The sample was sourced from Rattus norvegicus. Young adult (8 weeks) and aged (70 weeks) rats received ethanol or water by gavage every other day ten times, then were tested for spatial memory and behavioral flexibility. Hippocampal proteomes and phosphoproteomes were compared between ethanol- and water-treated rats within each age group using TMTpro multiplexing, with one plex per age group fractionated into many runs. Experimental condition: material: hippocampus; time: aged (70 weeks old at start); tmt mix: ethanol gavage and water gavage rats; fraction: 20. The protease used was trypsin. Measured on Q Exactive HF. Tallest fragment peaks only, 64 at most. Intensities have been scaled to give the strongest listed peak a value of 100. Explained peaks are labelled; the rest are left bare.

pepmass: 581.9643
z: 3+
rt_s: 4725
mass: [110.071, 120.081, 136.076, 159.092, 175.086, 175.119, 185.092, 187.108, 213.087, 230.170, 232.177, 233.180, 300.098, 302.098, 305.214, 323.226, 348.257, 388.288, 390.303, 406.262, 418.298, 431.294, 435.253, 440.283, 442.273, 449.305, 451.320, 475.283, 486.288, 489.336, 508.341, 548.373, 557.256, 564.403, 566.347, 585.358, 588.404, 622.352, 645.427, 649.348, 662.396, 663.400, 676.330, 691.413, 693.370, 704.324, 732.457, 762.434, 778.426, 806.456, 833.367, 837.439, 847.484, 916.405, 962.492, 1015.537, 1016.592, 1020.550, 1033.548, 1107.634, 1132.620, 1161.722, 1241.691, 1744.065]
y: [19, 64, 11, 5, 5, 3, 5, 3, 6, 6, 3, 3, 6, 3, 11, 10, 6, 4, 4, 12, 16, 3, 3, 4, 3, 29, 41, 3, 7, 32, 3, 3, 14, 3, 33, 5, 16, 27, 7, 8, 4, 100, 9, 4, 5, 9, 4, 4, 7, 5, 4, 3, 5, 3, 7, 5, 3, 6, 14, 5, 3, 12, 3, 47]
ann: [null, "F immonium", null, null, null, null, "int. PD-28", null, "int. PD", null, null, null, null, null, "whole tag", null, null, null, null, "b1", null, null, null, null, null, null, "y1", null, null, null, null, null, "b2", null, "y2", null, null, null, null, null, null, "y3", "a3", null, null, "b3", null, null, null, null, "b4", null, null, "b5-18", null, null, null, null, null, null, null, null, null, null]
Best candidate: (tmtpro)-TC(triox)FETFPDK(tmtpro)
Chance of being right: 0.90
PTMs: a TMTpro tag on the N-terminus, trioxidation on C2 and a TMTpro tag on K9 | Chemical formula: C65[13C]14H120N12[15N]4O25S | Error: +1.6 ppm | Intensity explained: 43% | Source protein: Glycogen phosphorylase, brain form (Pygb, P53534) | Location: 325-333